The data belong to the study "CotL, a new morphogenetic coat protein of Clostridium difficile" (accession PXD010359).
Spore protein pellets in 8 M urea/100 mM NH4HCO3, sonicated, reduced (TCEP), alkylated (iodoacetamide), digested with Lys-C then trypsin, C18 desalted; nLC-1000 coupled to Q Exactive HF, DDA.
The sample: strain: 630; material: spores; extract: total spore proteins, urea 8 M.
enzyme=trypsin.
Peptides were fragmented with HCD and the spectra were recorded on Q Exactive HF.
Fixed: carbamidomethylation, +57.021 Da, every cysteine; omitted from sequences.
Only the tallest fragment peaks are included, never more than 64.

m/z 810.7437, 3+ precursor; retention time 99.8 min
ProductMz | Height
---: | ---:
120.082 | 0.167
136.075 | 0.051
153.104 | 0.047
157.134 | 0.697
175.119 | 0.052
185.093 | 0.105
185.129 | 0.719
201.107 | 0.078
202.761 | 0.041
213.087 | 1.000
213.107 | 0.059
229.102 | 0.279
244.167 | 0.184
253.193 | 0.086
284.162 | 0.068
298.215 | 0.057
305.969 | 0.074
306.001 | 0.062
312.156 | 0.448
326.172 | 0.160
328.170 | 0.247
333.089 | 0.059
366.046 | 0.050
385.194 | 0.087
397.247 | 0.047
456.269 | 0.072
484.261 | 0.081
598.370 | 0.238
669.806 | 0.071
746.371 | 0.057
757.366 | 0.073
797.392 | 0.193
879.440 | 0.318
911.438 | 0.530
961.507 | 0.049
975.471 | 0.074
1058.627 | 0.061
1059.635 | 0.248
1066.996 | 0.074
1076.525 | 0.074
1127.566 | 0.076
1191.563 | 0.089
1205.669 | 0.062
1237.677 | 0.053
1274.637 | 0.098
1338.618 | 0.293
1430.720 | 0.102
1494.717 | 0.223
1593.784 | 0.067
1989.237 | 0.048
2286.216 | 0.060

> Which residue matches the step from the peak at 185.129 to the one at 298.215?
The gap comes to 113.086. The residue that fits is leucine or isoleucine (L/I), residue mass 113.084.

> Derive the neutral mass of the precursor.
Using (m/z − 1.00728) × 3, the mass is 2429.209 Da.

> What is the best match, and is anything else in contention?
AILPDVPMVGVFDTAFHQTM[+15.9949]PK
Confidence in the match: 0.99

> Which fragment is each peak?
120.082 -> imm(F), 157.134 -> a2, 185.093 -> int(PD-CO), 185.129 -> b2, 201.107 -> int(PM-CO), 213.087 -> int(PD), 229.102 -> int(PM), 244.167 -> y2, 298.215 -> b3, 312.156 -> int(PDV), 326.172 -> int(LPD), 328.170 -> int(VPM), 385.194 -> int(PMVG), 484.261 -> int(PMVGV), 669.806 -> y11^2+, 757.366 -> y6, 797.392 -> y14^2+, 879.440 -> y16-CH4SO^2+, 911.438 -> y16^2+, 975.471 -> y8, 1066.996 -> y19^2+, 1076.525 -> y9, 1191.563 -> y10, 1338.618 -> y11, 1494.717 -> y13, 1593.784 -> y14